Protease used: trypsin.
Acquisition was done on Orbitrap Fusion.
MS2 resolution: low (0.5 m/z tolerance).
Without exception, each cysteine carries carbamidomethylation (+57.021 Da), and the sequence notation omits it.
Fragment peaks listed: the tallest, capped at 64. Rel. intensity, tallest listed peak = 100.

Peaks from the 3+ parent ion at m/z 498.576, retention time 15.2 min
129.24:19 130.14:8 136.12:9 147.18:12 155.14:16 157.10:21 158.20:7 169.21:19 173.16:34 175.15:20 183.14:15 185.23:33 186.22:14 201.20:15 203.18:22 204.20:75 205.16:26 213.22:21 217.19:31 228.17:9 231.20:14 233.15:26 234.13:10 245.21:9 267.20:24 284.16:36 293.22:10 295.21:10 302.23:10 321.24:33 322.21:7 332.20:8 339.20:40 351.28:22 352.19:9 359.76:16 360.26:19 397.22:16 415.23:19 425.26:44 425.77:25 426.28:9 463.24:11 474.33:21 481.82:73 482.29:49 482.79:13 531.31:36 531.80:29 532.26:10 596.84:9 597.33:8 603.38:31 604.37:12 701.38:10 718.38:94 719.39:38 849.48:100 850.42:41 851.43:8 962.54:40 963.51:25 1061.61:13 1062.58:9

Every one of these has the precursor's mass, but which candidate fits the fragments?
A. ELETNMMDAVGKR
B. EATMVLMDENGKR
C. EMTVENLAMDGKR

(B)
Count of matched b and y ions: 4 for A, 16 for B and 3 for C.

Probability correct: 99%
Ions assigned: 173.16 [a2], 175.15 [y1], 183.14 [b2-H2O], 201.20 [b2], 284.16 [y7³⁺ or b3-H2O], 302.23 [b3 or y5²⁺], 359.76 [y6²⁺], 360.26 [y3], 415.23 [b4-H2O], 425.26 [y7²⁺], 474.33 [y4], 481.82 [y8²⁺], 531.31 [y9²⁺], 603.38 [y5], 604.37 [y5 iso1], 701.38 [y6-NH3], 718.38 [y6], 719.39 [y6 iso1], 849.48 [y7], 850.42 [y7 iso1], 962.54 [y8], 963.51 [y8 iso1], 1061.61 [y9], 1062.58 [y9 iso1]